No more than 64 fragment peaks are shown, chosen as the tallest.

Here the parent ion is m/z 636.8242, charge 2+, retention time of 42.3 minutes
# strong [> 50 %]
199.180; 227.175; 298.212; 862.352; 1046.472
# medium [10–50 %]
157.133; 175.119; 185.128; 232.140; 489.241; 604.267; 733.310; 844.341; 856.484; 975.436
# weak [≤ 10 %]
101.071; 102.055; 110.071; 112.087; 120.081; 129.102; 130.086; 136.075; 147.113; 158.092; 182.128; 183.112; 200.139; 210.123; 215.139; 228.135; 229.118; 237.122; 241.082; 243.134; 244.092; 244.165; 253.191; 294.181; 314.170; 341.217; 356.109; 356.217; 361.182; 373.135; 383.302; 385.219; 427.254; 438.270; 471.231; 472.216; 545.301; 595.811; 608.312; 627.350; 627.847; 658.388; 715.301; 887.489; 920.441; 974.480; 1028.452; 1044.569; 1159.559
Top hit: LLAIEEDQEGR (99%)
Monoisotopic mass: 1271.6357 Da
Explained intensity: 82%
Protein: SD10041p (IKKepsilon, Q86PE7)
Protein positions: 73-83
Organism: Drosophila melanogaster
Residues the ladder does not order: none
Peak assignments:
101.071	immonium Q
102.055	immonium E
112.087	immonium R-NH3
157.133	int(LA-CO)
158.092	y1-NH3
175.119	y1
185.128	int(LA)
199.180	a2
215.139	int(IE-CO)
227.175	b2
232.140	y2
243.134	int(IE)
244.092	int(DQ)
298.212	b3
314.170	int(AIE)
361.182	y3
373.135	int(EDQ)
427.254	int(LAIE)
471.231	y4-H2O
472.216	y4-NH3
489.241	y4
604.267	y5
715.301	y6-H2O
733.310	y6
844.341	y7-H2O
862.352	y7
975.436	y8
1046.472	y9
1159.559	y10

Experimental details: The sample comes from Drosophila melanogaster. Proteins were cut into peptides with trypsin. Precursors were fragmented using HCD; instrument: Q Exactive.